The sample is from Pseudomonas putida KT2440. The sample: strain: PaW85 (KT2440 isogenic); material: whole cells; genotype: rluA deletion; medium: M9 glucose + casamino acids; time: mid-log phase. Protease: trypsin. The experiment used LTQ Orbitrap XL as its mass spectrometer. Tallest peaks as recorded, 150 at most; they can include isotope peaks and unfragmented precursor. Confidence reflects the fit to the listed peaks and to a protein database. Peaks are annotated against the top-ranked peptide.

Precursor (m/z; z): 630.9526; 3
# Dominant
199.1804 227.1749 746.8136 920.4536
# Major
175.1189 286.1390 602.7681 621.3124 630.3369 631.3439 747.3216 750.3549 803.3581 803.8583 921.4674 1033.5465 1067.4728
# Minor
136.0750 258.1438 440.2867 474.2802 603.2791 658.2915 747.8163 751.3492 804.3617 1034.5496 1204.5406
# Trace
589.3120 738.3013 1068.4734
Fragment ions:
mz,ion
175.1189,y1+
258.1438,a3+
286.1390,b3+
474.2802,y3+
589.3120,y4+
602.7681,y9++
658.2915,y10-NH3++
738.3013,y11-NH3++
746.8136,y11++
747.3216,y11++ 13C
803.3581,y12++
803.8583,y12++ 13C
804.3617,y12++ 13C2
1067.4728,y8+
1068.4734,y8+ 13C
1204.5406,y9+
Peptide call: DGLIC[+57.0215]QHDDTFDLWR
How sure: 99%
Other possibilities: none close
Monoisotopic mass: 1889.8366 Da | Error: -0.4 ppm | Share of listed intensity explained: 42% | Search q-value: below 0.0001 | Protein's organism: Pseudomonas putida | Precursor neutral mass: 1889.836 Da
Likely co-fragmented peptide: LLLGLEFGNQR (2+, m/z 630.36): b2+ 227.1749, y5+ 621.3124, y6+ 750.3549, y8+ 920.4536, y9+ 1033.5465